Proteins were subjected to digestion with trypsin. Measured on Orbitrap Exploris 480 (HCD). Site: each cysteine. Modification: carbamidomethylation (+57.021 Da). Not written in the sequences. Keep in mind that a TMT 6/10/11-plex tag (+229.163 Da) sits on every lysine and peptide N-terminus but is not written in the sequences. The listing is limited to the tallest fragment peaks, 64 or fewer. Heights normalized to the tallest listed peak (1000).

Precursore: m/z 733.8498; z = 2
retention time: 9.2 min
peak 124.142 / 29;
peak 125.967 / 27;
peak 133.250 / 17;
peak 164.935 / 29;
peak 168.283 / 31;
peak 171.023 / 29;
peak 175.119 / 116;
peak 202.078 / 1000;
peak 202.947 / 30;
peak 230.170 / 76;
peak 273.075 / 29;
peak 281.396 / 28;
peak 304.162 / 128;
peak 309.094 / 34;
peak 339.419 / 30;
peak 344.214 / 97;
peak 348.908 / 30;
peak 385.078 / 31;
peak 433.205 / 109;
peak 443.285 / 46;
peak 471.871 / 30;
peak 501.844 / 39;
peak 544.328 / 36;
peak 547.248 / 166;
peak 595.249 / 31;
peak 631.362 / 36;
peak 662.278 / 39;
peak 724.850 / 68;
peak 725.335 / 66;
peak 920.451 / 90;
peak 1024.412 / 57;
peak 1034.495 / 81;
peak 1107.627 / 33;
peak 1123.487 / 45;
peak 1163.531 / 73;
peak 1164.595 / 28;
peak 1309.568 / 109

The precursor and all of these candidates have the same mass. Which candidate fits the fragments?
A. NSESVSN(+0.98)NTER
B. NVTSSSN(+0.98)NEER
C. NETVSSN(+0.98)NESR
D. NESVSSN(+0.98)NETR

Best fit: B
Matched ions (b and y): 5 for A, 14 for B, 3 for C and 3 for D.

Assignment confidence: 99%
Matched peaks: 547.248 = y4 | 304.162 = y2 | 175.119 = y1 | 433.205 = y3 | 344.214 = b1 | 920.451 = b7 | 1034.495 = b8 | 230.170 = cleaved tag | 1163.531 = b9 | 724.850 = prec-H2O(2+) | 725.335 = prec-NH3(2+) | 1024.412 = y9 | 443.285 = b2 | 1123.487 = y10 | 662.278 = y5 | 544.328 = b3 | 631.362 = b4